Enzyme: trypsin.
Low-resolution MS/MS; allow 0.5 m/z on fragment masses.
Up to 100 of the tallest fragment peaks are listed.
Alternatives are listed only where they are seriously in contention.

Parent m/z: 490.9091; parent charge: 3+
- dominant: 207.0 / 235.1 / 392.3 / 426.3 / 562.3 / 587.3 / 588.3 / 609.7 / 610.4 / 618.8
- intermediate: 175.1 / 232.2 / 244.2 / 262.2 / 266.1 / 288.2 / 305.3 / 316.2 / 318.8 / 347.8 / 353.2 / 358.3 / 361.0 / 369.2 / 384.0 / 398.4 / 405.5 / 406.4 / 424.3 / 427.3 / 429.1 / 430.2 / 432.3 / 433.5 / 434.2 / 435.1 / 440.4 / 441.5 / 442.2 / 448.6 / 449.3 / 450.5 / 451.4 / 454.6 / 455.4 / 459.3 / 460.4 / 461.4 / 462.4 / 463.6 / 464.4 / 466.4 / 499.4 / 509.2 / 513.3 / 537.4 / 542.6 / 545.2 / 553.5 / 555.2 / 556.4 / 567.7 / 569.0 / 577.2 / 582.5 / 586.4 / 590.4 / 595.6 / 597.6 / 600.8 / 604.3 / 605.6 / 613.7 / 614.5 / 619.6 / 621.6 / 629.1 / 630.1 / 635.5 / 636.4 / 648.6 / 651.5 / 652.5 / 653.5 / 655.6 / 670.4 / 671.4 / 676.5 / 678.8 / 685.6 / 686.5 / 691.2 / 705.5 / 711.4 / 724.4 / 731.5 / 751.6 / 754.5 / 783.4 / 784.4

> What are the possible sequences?
* AYLWHGETSGPPR: high

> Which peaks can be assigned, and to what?
y1+	175.1
y3+	369.2
y4+	426.3
y5+	513.3
y10++	562.3
y11++	618.8
b2+	235.1
y4+ 13C	427.3

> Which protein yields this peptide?
Protein tyrosine phosphatase, receptor type, N polypeptide 2 (Ptprn2, A3KN68, Mus musculus), residues 114 to 126.